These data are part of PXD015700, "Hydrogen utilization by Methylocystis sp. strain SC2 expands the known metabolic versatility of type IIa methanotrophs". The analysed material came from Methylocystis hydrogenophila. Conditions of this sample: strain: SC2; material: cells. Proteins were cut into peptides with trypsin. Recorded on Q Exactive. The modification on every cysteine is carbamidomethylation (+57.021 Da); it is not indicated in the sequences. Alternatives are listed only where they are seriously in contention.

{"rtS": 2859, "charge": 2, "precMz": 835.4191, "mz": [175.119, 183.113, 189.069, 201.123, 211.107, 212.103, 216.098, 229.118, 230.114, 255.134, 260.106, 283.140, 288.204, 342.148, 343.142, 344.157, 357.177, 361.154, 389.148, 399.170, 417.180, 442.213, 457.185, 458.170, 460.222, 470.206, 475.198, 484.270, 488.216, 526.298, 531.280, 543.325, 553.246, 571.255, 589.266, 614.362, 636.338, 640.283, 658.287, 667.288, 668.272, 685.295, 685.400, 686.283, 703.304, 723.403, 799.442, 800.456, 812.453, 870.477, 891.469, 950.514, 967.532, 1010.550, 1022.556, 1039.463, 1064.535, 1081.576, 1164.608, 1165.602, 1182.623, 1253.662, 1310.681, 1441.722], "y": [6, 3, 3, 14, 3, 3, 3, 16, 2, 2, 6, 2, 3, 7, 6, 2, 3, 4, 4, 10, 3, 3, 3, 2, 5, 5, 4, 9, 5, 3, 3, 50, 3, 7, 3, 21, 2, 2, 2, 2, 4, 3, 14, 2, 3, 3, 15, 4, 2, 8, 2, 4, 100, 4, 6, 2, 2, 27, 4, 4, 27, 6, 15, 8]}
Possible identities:
1. EVMGATNPANAAPGTIR: 99%
Chemical formula: C69H116N22O24S
Calculated mass: 1668.8254 Da
Measured neutral mass: 1668.824 Da
Residues the ladder does not order: E1-V2, P13-T15
Assigned peaks: y10 at 967.532 | y5 at 543.325 | y12 at 1182.623 | y11 at 1081.576 | y6 at 614.362 | b2 at 229.118 | y8 at 799.442 | y14 at 1310.681 | a2 at 201.123 | y7 at 685.400 | b4-H2O at 399.170 | y10^2 at 484.270 | y9 at 870.477 | y15 at 1441.722 | b6-H2O at 571.255 | b3-H2O at 342.148 | y1 at 175.119 | y13 at 1253.662 | MGA internal at 260.106 | b5-H2O at 470.206 | b5 at 488.216 | a5 at 460.222 | y12-NH3 at 1165.602 | y10-NH3 at 950.514 | MGAT internal at 361.154 | y12-H2O at 1164.608 | b7-H2O at 685.295 | NP internal at 212.103 | y5-NH3 at 526.298 | MG internal at 189.069 | TN internal at 216.098 | b4 at 417.180 | b7 at 703.304 | b6 at 589.266 | b2-H2O at 211.107 | y2 at 288.204 | b7-NH3 at 686.283 | NPA internal at 283.140 | GAT internal at 230.114 | GATN internal at 344.157